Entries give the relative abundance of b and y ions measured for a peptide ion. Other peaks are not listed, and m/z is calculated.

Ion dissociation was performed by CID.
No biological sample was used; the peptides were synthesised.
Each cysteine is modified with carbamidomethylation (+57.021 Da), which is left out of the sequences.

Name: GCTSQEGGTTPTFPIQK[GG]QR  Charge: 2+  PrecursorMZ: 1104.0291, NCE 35
545.315; 7.0 y3
663.240; 3.0 b6
673.374; 14.0 y4
744.402; 1.0 y12 2+
777.283; 2.0 b8
786.458; 2.0 y5
837.434; 1.0 y14 2+
878.331; 3.0 b9
883.511; 100.0 y6
901.463; 2.0 y15 2+
944.979; 7.0 y16 2+
979.379; 8.0 b10
995.503; 6.0 y17 2+
1030.579; 19.0 y7
1075.518; 1.0 y18 2+
1076.431; 1.0 b11
1131.627; 2.0 y8
1177.479; 2.0 b12
1228.680; 91.0 y9
1324.547; 11.0 b13
1329.727; 18.0 y10
1430.775; 5.0 y11
1487.797; 6.0 y12
1534.684; 3.0 b15
1544.818; 15.0 y13
1662.743; 2.0 b16
1673.861; 6.0 y14
1904.881; 2.0 b17

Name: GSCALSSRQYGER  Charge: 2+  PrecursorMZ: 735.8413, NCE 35
304.162; 1.4 y2
305.091; 8.2 b3
361.183; 15.1 y3
376.129; 12.3 b4
404.707; 4.1 y6 2+
448.223; 4.1 y7 2+
474.222; 1.4 b9 2+
489.213; 6.8 b5
491.739; 4.1 y8 2+
524.246; 27.4 y4
548.281; 9.6 y9 2+
576.245; 4.1 b6
584.264; 17.8 b11 2+
648.786; 2.7 b12 2+
652.305; 41.1 y5
663.277; 12.3 b7
707.331; 9.6 y12 2+
808.406; 6.8 y6
819.378; 30.1 b8
895.438; 5.5 y7
947.436; 26.0 b9
982.470; 5.5 y8
1095.554; 1.4 y9
1110.500; 28.8 b10
1167.521; 13.7 b11
1296.564; 100.0 b12

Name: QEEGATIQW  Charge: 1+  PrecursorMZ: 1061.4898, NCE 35
333.156; 17.1 y2
387.151; 9.8 b3
444.173; 4.9 b4
446.240; 9.8 y3
515.210; 19.5 b5
547.287; 17.1 y4
616.257; 19.5 b6
618.325; 7.3 y5
675.346; 19.5 y6
729.341; 90.2 b7
804.389; 39.0 y7
857.400; 100.0 b8

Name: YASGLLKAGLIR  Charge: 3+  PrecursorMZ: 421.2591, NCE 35
175.119; 2.0 y1
201.147; 1.0 y3 2+
229.658; 2.0 y4 2+
265.176; 27.0 y5 2+
288.203; 14.0 y2
322.140; 21.0 b3
367.216; 36.0 b7 2+
401.287; 13.0 y3
402.734; 75.0 b8 2+
431.245; 4.0 b9 2+
442.308; 1.0 y8 2+
458.309; 100.0 y4
487.787; 13.0 b10 2+
492.245; 3.0 b5
529.346; 43.0 y5
544.329; 5.0 b11 2+
605.329; 5.0 b6
733.424; 25.0 b7
804.461; 1.0 b8

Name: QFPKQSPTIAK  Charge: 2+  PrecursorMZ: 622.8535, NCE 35
276.134; 12.5 b2
485.290; 87.5 y9 2+
549.801; 25.0 b10 2+
558.824; 12.5 y10 2+
616.366; 25.0 y6
744.425; 25.0 y7
969.573; 100.0 y9

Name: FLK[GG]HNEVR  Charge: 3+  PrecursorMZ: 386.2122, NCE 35
175.119; 5.0 y1
259.140; 4.0 y4 2+
261.160; 16.0 b2
274.187; 15.0 y2
320.682; 7.0 b4 2+
327.670; 9.0 y5 2+
377.703; 18.0 b5 2+
403.230; 9.0 y3
442.225; 9.0 b6 2+
448.738; 100.0 y6 2+
491.759; 3.0 b7 2+
503.298; 2.0 b3
505.281; 21.0 y7 2+
517.273; 15.0 y4
640.357; 3.0 b4
654.332; 5.0 y5

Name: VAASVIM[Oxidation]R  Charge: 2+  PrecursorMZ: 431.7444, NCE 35
171.113; 43.0 b2
175.119; 13.0 y1
242.150; 17.0 b3
267.657; 3.0 y4 2+
311.173; 7.0 y5 2+
322.154; 10.0 y2
329.182; 11.0 b4
346.692; 44.0 y6 2+
382.210; 10.0 y7 2+
435.238; 3.0 y3
534.307; 23.0 y4
541.334; 4.0 b6
621.339; 44.0 y5
688.370; 6.0 b7
692.376; 100.0 y6
763.413; 11.0 y7

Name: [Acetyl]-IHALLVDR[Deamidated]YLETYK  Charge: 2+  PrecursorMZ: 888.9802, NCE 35
293.161; 22.0 b2
364.198; 95.0 b3
411.224; 28.0 y3
477.282; 100.0 b4
487.253; 9.0 y7 2+
540.266; 69.0 y4
590.366; 97.0 b5
594.301; 6.0 y9 2+
619.351; 17.0 b10 2+
650.843; 11.0 y10 2+
653.350; 32.0 y5
683.872; 20.0 b11 2+
689.434; 43.0 b6
734.396; 15.0 b12 2+
804.461; 50.0 b7
811.433; 74.0 y13 2+
815.927; 26.0 b13 2+
816.414; 91.0 y6
961.547; 20.0 b8
973.499; 29.0 y7
1088.526; 71.0 y8
1124.610; 33.0 b9
1187.594; 68.0 y9
1237.694; 54.0 b10
1300.678; 49.0 y10
1366.737; 50.0 b11
1413.762; 17.0 y11
1467.784; 5.0 b12
1484.800; 25.0 y12
1630.848; 4.0 b13

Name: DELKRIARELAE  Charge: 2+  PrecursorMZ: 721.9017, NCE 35
245.077; 2.0 b2
461.224; 4.0 y4
479.277; 2.0 y8 2+
491.793; 4.0 b8 2+
543.325; 2.0 y9 2+
556.315; 7.0 b9 2+
599.867; 45.0 y10 2+
612.857; 4.0 b10 2+
617.325; 3.0 y5
642.357; 3.0 b5
648.375; 15.0 b11 2+
664.388; 100.0 y11 2+
688.362; 4.0 y6
801.446; 9.0 y7
826.478; 2.0 b7

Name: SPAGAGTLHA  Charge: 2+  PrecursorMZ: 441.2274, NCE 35
185.092; 41.0 b2
227.114; 16.0 y2
256.129; 49.0 b3
285.156; 8.0 y6 2+
313.151; 18.0 b4
340.198; 17.0 y3
349.185; 23.0 y8 2+
384.188; 71.0 b5
396.704; 100.0 b9 2+
397.711; 85.0 y9 2+
441.246; 9.0 y4
498.267; 91.0 y5
569.304; 44.0 y6
626.326; 93.0 y7
655.341; 11.0 b8
697.363; 79.0 y8
792.400; 1.0 b9

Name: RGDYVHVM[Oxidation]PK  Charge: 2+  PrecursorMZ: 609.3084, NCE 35
244.166; 42.8 y2
329.157; 28.6 b3
364.677; 21.4 b6 2+
391.201; 21.4 y3
414.212; 21.4 b7 2+
487.729; 85.7 b8 2+
490.269; 14.3 y4
591.289; 42.8 b5
728.347; 28.6 b6
827.416; 57.1 b7
889.460; 35.7 y7
974.451; 100.0 b8

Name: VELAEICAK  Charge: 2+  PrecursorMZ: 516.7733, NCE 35
218.150; 2.0 y2
229.118; 70.0 b2
342.202; 25.0 b3
378.181; 14.0 y3
402.718; 18.0 y7 2+
413.239; 14.0 b4
467.239; 2.0 y8 2+
491.265; 24.0 y4
542.282; 10.0 b5
620.307; 42.0 y5
655.366; 7.0 b6
691.344; 70.0 y6
804.428; 100.0 y7
815.397; 2.0 b7
886.434; 4.0 b8
933.471; 6.0 y8